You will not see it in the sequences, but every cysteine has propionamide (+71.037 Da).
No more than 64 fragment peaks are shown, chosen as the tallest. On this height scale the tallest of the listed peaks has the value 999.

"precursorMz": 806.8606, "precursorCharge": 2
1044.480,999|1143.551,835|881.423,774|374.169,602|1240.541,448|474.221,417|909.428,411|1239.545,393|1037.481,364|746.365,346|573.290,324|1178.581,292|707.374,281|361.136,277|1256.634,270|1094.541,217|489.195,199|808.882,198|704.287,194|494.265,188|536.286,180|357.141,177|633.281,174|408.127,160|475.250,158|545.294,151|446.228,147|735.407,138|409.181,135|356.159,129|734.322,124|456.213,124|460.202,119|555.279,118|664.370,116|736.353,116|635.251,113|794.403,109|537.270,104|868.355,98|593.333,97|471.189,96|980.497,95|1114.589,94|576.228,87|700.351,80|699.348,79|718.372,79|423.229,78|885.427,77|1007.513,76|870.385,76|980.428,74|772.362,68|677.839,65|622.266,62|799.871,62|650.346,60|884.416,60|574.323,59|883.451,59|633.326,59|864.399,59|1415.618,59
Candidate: HYGFQLYQSDPSGN (0.90)
Monoisotopic mass: 1611.6954 Da | Mass error: +7.0 ppm | Intensity explained: 30% | Bonds covered: 6 of 13 | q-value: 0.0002 | From protein: Proteasome subunit alpha type-4 (PSMA4, P25789) | Location: 142-155 | Species: Homo sapiens | Precursor neutral mass: 1611.707 Da
Peak labels: 356.16: y4-H2O | 357.14: y4-NH3 | 374.17: y4 | 471.19: y5-H2O | 489.20: y5 | 576.23: y6 | 633.28: b5 | 704.29: y7 | 718.37: a6 | 746.37: b6 | 909.43: b7 | 980.43: y9 | 1037.48: b8 | 1239.55: b10 | 1240.54: b10 M+1

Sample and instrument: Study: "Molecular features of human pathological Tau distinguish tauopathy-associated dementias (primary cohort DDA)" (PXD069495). The sample was prepared from Homo sapiens. The sample: material: cerebral cortex; clinical group: chronic traumatic encephalopathy; extract: sarkosyl-insoluble fraction. Proteins were cut into peptides with trypsin. Data were collected on timsTOF Pro.